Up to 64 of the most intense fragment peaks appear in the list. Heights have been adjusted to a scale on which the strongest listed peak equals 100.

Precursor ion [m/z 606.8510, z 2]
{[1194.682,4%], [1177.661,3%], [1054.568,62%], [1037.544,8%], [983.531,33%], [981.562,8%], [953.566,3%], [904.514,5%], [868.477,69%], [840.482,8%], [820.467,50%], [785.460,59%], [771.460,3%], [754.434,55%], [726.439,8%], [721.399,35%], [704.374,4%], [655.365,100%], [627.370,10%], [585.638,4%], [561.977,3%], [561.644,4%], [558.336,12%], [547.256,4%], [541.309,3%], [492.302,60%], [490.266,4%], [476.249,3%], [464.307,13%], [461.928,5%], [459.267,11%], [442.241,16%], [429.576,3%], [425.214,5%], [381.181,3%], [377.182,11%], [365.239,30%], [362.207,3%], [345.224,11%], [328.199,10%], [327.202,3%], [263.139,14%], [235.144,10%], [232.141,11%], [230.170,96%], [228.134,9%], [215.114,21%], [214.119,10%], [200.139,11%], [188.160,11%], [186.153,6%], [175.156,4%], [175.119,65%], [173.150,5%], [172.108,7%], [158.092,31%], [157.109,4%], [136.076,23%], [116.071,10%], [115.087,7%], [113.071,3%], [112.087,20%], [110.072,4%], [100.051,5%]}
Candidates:
1. [TMT6plex]-YVYVNLGR [99%]
PTMs: a TMT 6/10/11-plex tag on the N-terminus
Calculated mass: 1211.6865 Da
Precursor error: +0.7 ppm
Backbone bonds with an ion: 7 of 7
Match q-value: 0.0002
Ion assignments: R-NH3 immonium at 112.087, Y immonium at 136.076, y1-H2O at 157.109, y1-NH3 at 158.092, y1 at 175.119, internal-NL-CO at 200.139, internal-VN at 214.119, y2-NH3 at 215.114, internal-NL at 228.134, whole tag at 230.170, y2 at 232.141, internal-VY-CO at 235.144, internal-VY at 263.139, internal-VNL at 327.202, y3-NH3 at 328.199, y3 at 345.224, internal-VYV at 362.207, a1 at 365.239, internal-YVN at 377.182, y4-NH3 at 442.241, y4 at 459.267, a2 at 464.307, internal-VYVN at 476.249, internal-YVNL at 490.266, b2 at 492.302, y5-NH3 at 541.309, y5 at 558.336, a3 at 627.370, b3 at 655.365, y6-NH3 at 704.374, y6 at 721.399, a4 at 726.439, b4 at 754.434, y7 at 820.467, a5 at 840.482, b5 at 868.477, a6 at 953.566, b6 at 981.562

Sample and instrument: Source organism: Staphylococcus aureus. Conditions of this sample: tmt mix: ticagrelor doses and temperatures (2D thermal proteome profiling). Proteolytic enzyme: trypsin. The instrument was Q Exactive.